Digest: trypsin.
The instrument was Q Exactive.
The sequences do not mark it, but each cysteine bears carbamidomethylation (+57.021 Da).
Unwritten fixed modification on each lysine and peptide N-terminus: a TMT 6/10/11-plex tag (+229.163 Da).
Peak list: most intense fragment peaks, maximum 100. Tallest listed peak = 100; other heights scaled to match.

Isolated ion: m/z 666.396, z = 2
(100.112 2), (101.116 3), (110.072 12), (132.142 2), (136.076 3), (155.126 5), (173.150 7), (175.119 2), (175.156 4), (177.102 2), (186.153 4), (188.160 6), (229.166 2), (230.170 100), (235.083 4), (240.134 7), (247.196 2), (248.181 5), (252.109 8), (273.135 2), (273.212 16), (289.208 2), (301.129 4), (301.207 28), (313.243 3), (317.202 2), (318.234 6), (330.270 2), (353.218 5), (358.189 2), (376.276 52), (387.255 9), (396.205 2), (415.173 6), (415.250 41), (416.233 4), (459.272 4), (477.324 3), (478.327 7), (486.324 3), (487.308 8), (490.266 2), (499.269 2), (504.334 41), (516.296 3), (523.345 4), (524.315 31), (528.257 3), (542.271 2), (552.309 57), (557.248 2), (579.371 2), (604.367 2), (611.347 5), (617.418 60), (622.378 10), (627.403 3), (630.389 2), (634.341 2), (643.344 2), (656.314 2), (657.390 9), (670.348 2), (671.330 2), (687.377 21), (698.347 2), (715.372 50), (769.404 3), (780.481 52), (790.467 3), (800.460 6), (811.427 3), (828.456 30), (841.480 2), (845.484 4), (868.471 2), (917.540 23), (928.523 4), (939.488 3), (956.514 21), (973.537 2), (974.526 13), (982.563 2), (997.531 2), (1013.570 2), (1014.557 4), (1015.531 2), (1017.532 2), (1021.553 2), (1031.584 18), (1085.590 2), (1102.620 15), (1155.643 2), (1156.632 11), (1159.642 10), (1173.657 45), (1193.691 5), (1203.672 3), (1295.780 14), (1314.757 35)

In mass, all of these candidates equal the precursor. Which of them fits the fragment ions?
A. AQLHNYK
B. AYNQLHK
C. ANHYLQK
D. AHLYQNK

C, sequence ANHYLQK.

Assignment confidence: 0.99
Interpreted peaks:
110.072: immonium H
136.076: immonium Y
230.170: intact tag
252.109: internal NH
273.135: internal HY-CO
273.212: a1
301.129: internal HY
301.207: b1
358.189: b4++
376.276: y1
387.255: a2
415.173: internal NHY
415.250: b2
459.272: y5++
486.324: y2-H2O
487.308: y2-NH3
504.334: y2
516.296: y6++
524.315: a3
528.257: internal NHYL
542.271: internal HYLQ
552.309: b3
617.418: y3
657.390: prec-H2O++
687.377: a4
698.347: b4-NH3
715.372: b4
780.481: y4
800.460: a5
811.427: b5-NH3
828.456: b5
917.540: y5
928.523: a6
939.488: b6-NH3
956.514: b6
1014.557: y6-NH3
1031.584: y6